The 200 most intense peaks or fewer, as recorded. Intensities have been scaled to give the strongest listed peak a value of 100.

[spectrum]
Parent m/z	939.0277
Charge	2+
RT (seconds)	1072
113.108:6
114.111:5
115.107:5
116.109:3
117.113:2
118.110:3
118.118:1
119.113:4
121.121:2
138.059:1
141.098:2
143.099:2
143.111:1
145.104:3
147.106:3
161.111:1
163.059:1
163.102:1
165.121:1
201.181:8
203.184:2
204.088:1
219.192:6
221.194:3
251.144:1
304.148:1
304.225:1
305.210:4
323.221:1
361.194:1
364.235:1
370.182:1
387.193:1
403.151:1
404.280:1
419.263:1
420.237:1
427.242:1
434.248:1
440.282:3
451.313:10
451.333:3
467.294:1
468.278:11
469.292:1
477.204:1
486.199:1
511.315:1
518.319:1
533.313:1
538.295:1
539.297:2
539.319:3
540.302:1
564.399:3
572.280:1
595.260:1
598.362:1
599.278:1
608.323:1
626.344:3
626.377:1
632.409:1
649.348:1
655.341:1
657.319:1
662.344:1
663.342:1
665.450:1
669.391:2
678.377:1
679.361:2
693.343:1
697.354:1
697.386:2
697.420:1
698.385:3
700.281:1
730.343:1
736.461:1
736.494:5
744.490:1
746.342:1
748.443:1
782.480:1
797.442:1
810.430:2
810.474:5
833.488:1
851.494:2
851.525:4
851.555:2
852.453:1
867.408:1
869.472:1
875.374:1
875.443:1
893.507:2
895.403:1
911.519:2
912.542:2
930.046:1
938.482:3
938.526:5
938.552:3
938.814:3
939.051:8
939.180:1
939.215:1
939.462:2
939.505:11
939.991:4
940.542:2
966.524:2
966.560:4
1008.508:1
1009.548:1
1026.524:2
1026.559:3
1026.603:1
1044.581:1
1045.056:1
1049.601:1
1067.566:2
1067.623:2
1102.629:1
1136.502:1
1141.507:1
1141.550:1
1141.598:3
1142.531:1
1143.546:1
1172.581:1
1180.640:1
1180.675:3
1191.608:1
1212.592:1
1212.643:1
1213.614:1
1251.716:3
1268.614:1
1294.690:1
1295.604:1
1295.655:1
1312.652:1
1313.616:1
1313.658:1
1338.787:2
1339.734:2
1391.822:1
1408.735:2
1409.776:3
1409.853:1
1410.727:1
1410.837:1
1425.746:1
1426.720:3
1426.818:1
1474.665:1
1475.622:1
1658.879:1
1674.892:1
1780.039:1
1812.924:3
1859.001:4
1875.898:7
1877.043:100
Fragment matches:
ion	m/z
precursor	1877.043
b1	468.278
y1	451.313
reporter ion	113.108
reporter ion	115.107
y4	736.494
reporter ion	114.111
b5	810.474
y5	851.525
reporter ion	119.113
b3	626.344
a1	440.282
b2	539.319
reporter ion	116.109
y2	564.399
y8	1180.675
reporter ion	118.110
y11	1409.776
y9	1251.716
b11	1426.720
b6	911.519
b6-H2O	893.507
b7	1026.524
b4	697.386
b4-H2O	679.361
a4	669.391
reporter ion	121.121
reporter ion	117.113
b11-H2O	1408.735
y6	966.524
reporter ion	118.118
y3	665.450
y7-H2O	1049.601
a2	511.315
b3-H2O	608.323
b10-H2O	1295.655
b8	1141.550
a3	598.362
b9	1212.592
Proposed peptides:
1. [iTRAQ8plex]-YASALTN[Deamidated]DATIK[iTRAQ8plex] | 99%
Mods: an iTRAQ 8-plex tag on the N-terminus, deamidation on N7 and an iTRAQ 8-plex tag on K12; Formula: C69[13C]14H137N19[15N]2O27; Precursor mass error: +0.3 ppm; Bond coverage: 11 of 11; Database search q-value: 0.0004; Observed mass: 1876.041 Da; Residues the ladder does not order: none

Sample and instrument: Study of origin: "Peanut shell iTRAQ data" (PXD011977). Source species: Arachis hypogaea. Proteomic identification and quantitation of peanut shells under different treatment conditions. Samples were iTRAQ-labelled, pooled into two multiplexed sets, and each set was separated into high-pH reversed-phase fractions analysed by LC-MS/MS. Sample conditions: run type: fraction series; material: shell; extract: high-pH reversed-phase peptide fraction; itraq channels: mixed treatment conditions. Peptides were generated by digestion with trypsin. Run on TripleTOF 5600.